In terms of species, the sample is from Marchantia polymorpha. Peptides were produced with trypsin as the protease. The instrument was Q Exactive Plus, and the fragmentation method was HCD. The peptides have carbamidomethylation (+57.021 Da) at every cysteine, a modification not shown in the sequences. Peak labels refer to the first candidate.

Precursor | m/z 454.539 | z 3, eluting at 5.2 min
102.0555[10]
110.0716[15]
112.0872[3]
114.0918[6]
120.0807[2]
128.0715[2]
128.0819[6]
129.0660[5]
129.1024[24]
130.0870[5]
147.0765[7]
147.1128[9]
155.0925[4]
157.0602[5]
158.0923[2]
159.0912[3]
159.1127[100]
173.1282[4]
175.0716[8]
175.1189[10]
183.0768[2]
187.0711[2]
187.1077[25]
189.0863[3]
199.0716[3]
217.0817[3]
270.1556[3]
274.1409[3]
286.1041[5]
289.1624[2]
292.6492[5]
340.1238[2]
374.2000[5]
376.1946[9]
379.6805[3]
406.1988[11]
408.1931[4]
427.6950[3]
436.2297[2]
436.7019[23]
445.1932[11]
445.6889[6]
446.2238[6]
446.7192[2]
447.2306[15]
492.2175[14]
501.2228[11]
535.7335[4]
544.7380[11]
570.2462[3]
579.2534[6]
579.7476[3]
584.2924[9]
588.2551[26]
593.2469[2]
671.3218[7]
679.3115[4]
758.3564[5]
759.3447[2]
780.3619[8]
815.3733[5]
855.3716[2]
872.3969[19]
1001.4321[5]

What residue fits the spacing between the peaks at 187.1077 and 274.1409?
The distance between the peaks is 87.0332, which fits the residue mass of serine (S), 87.0320.

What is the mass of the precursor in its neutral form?
1360.595 Da = 3 × (m/z − 1.00728).

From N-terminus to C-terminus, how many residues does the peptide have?
Number of residues: 14.

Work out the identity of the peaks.
175.1189  y1
289.1624  y2
376.1946  y3
447.2306  y4
584.2924  y5
292.6492  y5++
671.3218  y6
758.3564  y7
379.6805  y7++
815.3733  y8
408.1931  y8++
872.3969  y9
436.7019  y9++
1001.4321  y10
501.2228  y10++
544.7380  y11++
588.2551  y12++
187.1077  b2
274.1409  b3
158.0923  y1-NH3
855.3716  y9-NH3
427.6950  y9-H2O++
492.2175  y10-H2O++
535.7335  y11-H2O++
579.2534  y12-H2O++
579.7476  y12-NH3++
159.1127  a2
147.0765  internal SS-CO
157.0602  internal SS-H2O
175.0716  internal SS
187.0711  internal EG
189.0863  internal SE-CO
199.0716  internal SE-H2O
217.0817  internal SE
102.0555  imm(E)
110.0716  imm(H)
112.0872  imm(R-NH3)

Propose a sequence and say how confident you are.
SVSSEGGSSHASNR
How sure: confident, 99%

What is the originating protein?
EF-hand domain-containing protein (AXG93_4363s1070, A0A176W2J9), residues 93 to 106.